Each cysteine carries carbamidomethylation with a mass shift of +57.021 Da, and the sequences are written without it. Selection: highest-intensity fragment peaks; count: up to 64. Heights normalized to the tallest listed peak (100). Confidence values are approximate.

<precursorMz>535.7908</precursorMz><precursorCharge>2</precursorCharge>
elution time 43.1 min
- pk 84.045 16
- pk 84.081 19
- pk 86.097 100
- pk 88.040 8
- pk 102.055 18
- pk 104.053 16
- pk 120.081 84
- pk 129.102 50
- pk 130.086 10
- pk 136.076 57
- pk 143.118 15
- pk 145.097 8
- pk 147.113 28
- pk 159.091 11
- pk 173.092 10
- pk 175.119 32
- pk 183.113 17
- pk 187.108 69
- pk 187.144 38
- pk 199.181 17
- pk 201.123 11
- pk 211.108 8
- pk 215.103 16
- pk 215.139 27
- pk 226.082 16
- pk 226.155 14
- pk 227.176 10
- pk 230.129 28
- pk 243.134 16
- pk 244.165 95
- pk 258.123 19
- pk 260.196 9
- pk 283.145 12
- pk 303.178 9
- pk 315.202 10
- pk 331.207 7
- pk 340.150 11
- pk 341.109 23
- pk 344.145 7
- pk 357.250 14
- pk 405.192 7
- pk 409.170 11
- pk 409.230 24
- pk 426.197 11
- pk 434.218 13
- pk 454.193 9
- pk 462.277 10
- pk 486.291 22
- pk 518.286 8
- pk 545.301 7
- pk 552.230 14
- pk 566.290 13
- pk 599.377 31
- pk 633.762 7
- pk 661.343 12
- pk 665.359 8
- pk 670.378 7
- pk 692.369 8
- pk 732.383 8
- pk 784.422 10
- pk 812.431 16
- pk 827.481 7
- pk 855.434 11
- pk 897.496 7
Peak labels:
imm E-H2O 84.045
imm K-NH3 84.081
imm L/I 86.097
imm D 88.040
a(1) 102.055
y(1)-H2O 129.102
y(1)-NH3 130.086
y(1) 147.113
b(2)-H2O 226.082
y(2)-H2O 226.155
y(2) 244.165
b(3)-H2O 341.109
y(3) 357.250
b(4)-H2O 454.193
y(4) 486.291
y(5) 599.377
y(7) 827.481
Potential peptides:
* ENDLIELPK [0.99]
Calculated monoisotopic mass: 1069.5655 Da
Mass error: +1.4 ppm
Matched intensity: 38%
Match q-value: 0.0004
Protein's organism: Psylliodes chrysocephalus
Order not fixed by the main ion series: E1-N2, D3-L4

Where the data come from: Source organism: Psylliodes chrysocephalus. The sample: material: whole body, adult females (pool of 4). Digestion protease: trypsin. Instrument: Q Exactive; fragmentation: HCD.